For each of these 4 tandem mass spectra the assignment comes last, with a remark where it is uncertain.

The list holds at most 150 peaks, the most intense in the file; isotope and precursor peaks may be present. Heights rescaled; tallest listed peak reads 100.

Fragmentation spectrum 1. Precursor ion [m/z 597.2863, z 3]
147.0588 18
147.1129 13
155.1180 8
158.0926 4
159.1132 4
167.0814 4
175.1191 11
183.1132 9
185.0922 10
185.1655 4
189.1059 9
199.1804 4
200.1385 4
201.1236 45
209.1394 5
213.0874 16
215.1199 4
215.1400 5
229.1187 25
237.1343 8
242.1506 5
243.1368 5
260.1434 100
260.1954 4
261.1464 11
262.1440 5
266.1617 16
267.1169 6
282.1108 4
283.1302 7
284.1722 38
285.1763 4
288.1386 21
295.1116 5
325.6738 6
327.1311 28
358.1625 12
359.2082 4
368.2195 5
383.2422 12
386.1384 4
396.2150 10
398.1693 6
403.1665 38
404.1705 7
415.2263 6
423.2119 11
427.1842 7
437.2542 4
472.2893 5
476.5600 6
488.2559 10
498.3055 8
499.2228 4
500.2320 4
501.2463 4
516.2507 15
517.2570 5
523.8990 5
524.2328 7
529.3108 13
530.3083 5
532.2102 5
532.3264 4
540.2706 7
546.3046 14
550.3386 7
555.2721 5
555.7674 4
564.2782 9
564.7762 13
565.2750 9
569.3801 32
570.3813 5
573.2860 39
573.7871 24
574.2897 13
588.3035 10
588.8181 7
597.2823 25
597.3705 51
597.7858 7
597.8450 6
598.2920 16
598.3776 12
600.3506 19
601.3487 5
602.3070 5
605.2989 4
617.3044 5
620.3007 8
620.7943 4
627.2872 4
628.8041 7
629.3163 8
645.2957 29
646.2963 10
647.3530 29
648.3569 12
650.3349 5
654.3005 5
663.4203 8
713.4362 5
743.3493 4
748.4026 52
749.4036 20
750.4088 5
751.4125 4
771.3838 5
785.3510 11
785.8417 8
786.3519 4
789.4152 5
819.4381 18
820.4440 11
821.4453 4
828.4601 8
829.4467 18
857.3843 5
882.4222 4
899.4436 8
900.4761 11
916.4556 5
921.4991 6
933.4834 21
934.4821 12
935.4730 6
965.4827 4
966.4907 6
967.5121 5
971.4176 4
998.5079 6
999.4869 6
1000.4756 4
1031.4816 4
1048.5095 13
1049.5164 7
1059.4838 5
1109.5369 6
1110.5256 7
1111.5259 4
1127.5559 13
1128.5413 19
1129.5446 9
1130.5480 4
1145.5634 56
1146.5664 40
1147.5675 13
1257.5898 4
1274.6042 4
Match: C[Propionamide]IDLEPDNATTYVHK
Match confidence: 0.75
Could also be: none
Ions assigned: a1 at 147.0588 | y1 at 147.1129 | int. PD-28 at 185.0922 | int. ID-28 at 201.1236 | int. VH-28 at 209.1394 | int. PD at 213.0874 | int. LE-28 at 215.1400 | int. ID at 229.1187 | int. VH at 237.1343 | int. LE at 243.1368 | a2 at 260.1434 | a2 13C at 261.1464 | y2-18 at 266.1617 | y2 at 284.1722 | y2 13C at 285.1763 | b2 at 288.1386 | int. PDN at 327.1311 | int. DLE at 358.1625 | y3 at 383.2422 | int. PDNA at 398.1693 | b3 at 403.1665 | b3 13C at 404.1705 | a4 at 488.2559 | int. TYVH at 501.2463 | b4 at 516.2507 | b4 13C at 517.2570 | y4 at 546.3046 | y10-18^2 at 564.2782 | y10-17^2 at 564.7762 | y10-17^2 13C at 565.2750 | y10^2 at 573.2860 | y10^2 13C at 573.7871 | y10^2 13C2 at 574.2897 | b5-18 at 627.2872 | y11-18^2 at 628.8041 | b5 at 645.2957 | b5 13C at 646.2963 | y5 at 647.3530 | y5 13C at 648.3569 | y13-17^2 at 743.3493 | y6 at 748.4026 | y6 13C at 749.4036 | y6 13C2 at 750.4088 | y6 13C3 at 751.4125 | y7 at 819.4381 | y7 13C at 820.4440 | y7 13C2 at 821.4453 | y8-17 at 916.4556 | y8 at 933.4834 | y8 13C at 934.4821 | b8 at 971.4176 | y9-17 at 1031.4816 | y9 at 1048.5095 | y9 13C at 1049.5164 | y10-18 at 1127.5559 | y10-17 at 1128.5413 | y10-17 13C at 1129.5446 | y10-17 13C2 at 1130.5480 | y10 at 1145.5634 | y10 13C at 1146.5664 | y10 13C2 at 1147.5675 | y11-17 at 1257.5898 | y11 at 1274.6042

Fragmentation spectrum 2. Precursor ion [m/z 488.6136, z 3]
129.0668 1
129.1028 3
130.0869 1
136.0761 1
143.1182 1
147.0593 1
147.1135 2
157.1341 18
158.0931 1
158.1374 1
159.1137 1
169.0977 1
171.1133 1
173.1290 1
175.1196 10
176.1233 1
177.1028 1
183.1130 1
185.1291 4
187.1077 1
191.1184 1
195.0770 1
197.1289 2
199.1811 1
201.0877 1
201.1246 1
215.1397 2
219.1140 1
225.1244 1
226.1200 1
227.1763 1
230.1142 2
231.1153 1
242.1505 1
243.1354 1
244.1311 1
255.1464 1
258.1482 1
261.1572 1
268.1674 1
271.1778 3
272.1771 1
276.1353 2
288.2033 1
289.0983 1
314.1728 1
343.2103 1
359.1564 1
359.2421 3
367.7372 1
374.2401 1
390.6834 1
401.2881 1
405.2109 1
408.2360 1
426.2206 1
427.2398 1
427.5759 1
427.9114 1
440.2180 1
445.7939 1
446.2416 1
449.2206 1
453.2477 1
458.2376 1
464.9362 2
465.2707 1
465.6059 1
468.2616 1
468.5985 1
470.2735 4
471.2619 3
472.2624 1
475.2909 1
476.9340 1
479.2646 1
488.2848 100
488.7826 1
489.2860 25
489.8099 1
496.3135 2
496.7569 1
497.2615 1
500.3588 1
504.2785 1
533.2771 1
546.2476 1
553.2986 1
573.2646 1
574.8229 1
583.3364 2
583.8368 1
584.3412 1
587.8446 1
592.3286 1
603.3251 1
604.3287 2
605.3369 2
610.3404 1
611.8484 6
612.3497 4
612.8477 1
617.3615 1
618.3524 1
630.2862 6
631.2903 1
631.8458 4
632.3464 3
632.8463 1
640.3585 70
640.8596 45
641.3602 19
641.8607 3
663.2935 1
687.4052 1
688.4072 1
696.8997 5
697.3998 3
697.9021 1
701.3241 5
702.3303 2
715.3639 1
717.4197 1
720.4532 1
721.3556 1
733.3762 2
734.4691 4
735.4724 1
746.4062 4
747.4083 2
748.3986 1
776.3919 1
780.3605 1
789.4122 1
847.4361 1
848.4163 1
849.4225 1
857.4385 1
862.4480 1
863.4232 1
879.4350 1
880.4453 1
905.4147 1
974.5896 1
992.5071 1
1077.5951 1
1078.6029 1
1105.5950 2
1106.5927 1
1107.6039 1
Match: ALGGC[Propionamide]TRPHVILR
Match confidence: 0.75
Could also be: none
Ions assigned: int. LG-28 at 143.1182 | a2 at 157.1341 | y1-17 at 158.0931 | a2 13C at 158.1374 | int. LG at 171.1133 | y1 at 175.1196 | y1 13C at 176.1233 | b2 at 185.1291 | int. IL-28 at 199.1811 | int. IL at 227.1763 | b3 at 242.1505 | y2-17 at 271.1778 | y2 at 288.2033 | int. GGC[Propionamide] at 289.0983 | y6^2 at 367.7372 | y3 at 401.2881 | b8-18^2 at 405.2109 | y10^3 at 408.2360 | y11^3 at 427.2398 | y11^3 13C at 427.5759 | y11^3 13C2 at 427.9114 | y7^2 at 445.7939 | y12^3 at 464.9362 | y12^3 13C at 465.2707 | y12^3 13C2 at 465.6059 | y8^2 at 496.3135 | y4 at 500.3588 | y9-17^2 at 574.8229 | y9^2 at 583.3364 | y9^2 13C at 583.8368 | y9^2 13C2 at 584.3412 | y10^2 at 611.8484 | y10^2 13C at 612.3497 | y10^2 13C2 at 612.8477 | y11-17^2 at 631.8458 | y11-17^2 13C at 632.3464 | y11-17^2 13C2 at 632.8463 | y11^2 at 640.3585 | y11^2 13C at 640.8596 | y11^2 13C2 at 641.3602 | y11^2 13C3 at 641.8607 | y12^2 at 696.8997 | y12^2 13C at 697.3998 | y12^2 13C2 at 697.9021 | y6 at 734.4691 | y6 13C at 735.4724 | y8-17 at 974.5896

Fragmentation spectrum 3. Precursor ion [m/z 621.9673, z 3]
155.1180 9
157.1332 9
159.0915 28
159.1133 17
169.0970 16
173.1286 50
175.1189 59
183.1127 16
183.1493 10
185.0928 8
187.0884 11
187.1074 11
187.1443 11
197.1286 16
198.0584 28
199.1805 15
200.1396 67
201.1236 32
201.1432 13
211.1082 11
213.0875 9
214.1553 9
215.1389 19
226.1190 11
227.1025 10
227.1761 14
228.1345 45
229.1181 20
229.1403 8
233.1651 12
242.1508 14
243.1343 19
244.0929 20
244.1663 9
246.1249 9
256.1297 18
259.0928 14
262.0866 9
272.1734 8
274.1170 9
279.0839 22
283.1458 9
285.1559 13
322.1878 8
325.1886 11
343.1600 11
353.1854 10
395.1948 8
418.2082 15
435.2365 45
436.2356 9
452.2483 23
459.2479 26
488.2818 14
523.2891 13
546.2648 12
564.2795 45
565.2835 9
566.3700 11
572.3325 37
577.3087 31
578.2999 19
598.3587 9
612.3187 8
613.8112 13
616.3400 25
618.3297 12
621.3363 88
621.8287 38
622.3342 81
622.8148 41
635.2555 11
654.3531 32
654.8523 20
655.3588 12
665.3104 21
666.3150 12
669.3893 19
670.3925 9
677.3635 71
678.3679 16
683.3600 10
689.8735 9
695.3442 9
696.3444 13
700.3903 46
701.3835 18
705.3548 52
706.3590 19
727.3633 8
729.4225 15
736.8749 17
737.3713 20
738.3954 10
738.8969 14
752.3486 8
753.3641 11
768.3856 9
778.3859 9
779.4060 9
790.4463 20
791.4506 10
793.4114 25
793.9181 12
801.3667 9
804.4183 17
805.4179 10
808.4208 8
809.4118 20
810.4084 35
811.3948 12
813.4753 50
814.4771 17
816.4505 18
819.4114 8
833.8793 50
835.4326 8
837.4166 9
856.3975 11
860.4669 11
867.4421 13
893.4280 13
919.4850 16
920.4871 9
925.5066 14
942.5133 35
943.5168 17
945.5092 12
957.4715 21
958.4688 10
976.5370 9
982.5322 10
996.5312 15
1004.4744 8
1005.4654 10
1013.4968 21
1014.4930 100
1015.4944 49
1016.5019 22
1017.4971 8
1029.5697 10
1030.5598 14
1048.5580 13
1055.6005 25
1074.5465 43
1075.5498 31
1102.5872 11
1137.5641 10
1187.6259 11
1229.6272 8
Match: M[Oxidation]MLDQC[Propionamide]LELQLFHR
Match confidence: 0.55
Could also be: MM[Oxidation]LDQC[Propionamide]LELQLFHR, 0.35
Ions assigned for the leading candidate: y1 at 175.1189 | b2 at 279.0839 | y3 at 459.2479 | y4 at 572.3325 | b5 at 635.2555 | y5-17 at 683.3600 | y5 at 700.3903 | y11^2 at 736.8749 | y11^2 13C at 737.3713 | y12^2 at 793.4114 | y12^2 13C at 793.9181 | y6 at 813.4753 | y6 13C at 814.4771 | y7 at 942.5133 | y7 13C at 943.5168 | y8 at 1055.6005

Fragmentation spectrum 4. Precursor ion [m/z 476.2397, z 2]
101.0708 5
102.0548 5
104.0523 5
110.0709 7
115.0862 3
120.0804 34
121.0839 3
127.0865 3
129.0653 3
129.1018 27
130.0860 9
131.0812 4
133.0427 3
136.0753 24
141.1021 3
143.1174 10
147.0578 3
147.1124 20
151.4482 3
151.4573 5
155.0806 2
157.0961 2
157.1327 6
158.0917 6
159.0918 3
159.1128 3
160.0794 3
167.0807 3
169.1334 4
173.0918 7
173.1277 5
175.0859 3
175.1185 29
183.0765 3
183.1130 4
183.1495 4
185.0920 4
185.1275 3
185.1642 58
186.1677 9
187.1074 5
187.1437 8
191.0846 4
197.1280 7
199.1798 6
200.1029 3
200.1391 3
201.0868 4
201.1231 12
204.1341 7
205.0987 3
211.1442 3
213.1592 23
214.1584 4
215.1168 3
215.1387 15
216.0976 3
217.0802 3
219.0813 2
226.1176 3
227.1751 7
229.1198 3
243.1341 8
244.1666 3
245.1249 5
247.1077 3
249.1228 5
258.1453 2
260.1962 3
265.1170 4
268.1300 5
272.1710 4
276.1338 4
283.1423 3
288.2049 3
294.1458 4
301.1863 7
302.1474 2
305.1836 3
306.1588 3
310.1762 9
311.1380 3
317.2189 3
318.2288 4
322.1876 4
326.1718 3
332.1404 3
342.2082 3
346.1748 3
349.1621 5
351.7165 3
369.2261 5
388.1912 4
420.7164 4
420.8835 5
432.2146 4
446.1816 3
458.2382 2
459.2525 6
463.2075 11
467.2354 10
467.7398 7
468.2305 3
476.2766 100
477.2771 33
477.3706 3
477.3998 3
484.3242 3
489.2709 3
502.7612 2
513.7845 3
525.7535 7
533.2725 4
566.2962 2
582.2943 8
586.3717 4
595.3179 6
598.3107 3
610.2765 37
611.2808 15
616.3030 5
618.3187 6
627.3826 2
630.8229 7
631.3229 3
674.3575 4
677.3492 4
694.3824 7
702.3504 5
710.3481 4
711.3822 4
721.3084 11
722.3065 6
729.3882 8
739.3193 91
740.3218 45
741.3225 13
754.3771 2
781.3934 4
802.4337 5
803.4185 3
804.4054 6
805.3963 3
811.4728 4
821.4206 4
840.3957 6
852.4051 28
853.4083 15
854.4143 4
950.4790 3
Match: VLEFNC[Propionamide]R
Match confidence: 0.75
Could also be: none
Ions assigned: immonium E at 102.0548 | immonium F at 120.0804 | immonium F 13C at 121.0839 | y1-17 at 158.0917 | y1 at 175.1185 | a2 at 185.1642 | a2 13C at 186.1677 | b2 at 213.1592 | int. LE-28 at 215.1387 | int. LE at 243.1341 | y2-17 at 332.1404 | y2 at 349.1621 | y3-17 at 446.1816 | y3 at 463.2075 | prec-18^2 at 467.2354 | prec-18^2 13C at 467.7398 | b4 at 489.2709 | y4 at 610.2765 | y4 13C at 611.2808 | y5-18 at 721.3084 | y5-18 13C at 722.3065 | y5 at 739.3193 | y5 13C at 740.3218 | y5 13C2 at 741.3225 | y6 at 852.4051 | y6 13C at 853.4083 | y6 13C2 at 854.4143

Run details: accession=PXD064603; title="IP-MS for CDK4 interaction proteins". Biological source: Homo sapiens. Sample details: strain: HEK-293T; material: cells; genotype: Flag-CDK4 overexpression; treatment: anti-Flag immunoprecipitation; time: 48 h after transfection; extract: Flag M2-agarose pull-down, SDS-PAGE. The protease used was trypsin. The measurements used Orbitrap Fusion Lumos as the mass spectrometer and HCD for fragmentation.